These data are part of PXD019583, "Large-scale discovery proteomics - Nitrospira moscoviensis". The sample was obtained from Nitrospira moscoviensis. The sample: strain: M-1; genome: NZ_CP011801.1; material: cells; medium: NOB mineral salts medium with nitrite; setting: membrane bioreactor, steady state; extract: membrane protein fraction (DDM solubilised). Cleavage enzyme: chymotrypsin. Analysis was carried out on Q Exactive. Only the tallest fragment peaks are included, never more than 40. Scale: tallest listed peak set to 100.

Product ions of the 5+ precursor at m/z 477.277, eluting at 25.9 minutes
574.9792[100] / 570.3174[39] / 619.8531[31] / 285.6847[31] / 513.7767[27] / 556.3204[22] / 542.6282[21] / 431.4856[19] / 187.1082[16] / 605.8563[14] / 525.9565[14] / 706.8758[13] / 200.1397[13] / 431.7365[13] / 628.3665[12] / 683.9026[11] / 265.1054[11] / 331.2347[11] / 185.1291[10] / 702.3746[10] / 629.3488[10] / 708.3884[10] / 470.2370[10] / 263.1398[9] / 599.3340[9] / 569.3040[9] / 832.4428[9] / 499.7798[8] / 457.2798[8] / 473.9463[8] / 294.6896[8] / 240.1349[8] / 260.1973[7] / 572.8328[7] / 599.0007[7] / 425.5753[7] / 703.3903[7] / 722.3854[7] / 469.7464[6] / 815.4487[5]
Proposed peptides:
1. ERAKRQADALVKALEDEKAKL [0.90]
Modifications: none; Elemental formula: C102H180N32O33; Bond coverage: 8 of 20; Protein match: OmpA-like domain-containing protein (NITMOv2_2507, A0A0K2GD97); Position in protein: 44-64; Order not shown by the fragments: E1-A9, A13-L14, E15-D16, E17-K18, K20-L21
Assigned peaks:
574.9792[100] [unknown] / 570.3174[39] [b10^2] / 619.8531[31] [b11^2] / 285.6847[31] [y5-18^2] / 513.7767[27] [b9^2] / 556.3204[22] [unknown] / 542.6282[21] [unknown] / 431.4856[19] [unknown] / 187.1082[16] [unknown] / 605.8563[14] [unknown] / 525.9565[14] [unknown] / 706.8758[13] [unknown] / 200.1397[13] [unknown] / 431.7365[13] [unknown] / 628.3665[12] [unknown] / 683.9026[11] [b12^2] / 265.1054[11] [unknown] / 331.2347[11] [y3] / 185.1291[10] [unknown] / 702.3746[10] [unknown] / 629.3488[10] [unknown] / 708.3884[10] [b19^3] / 470.2370[10] [unknown] / 263.1398[9] [unknown] / 599.3340[9] [b16^3 M+1] / 569.3040[9] [unknown] / 832.4428[9] [y7] / 499.7798[8] [y9-18^2] / 457.2798[8] [int. EKAK] / 473.9463[8] [unknown] / 294.6896[8] [y5^2] / 240.1349[8] [unknown] / 260.1973[7] [y2] / 572.8328[7] [y10^2] / 599.0007[7] [b16^3] / 425.5753[7] [unknown] / 703.3903[7] [unknown] / 722.3854[7] [unknown] / 469.7464[6] [b8-17^2] / 815.4487[5] [unknown]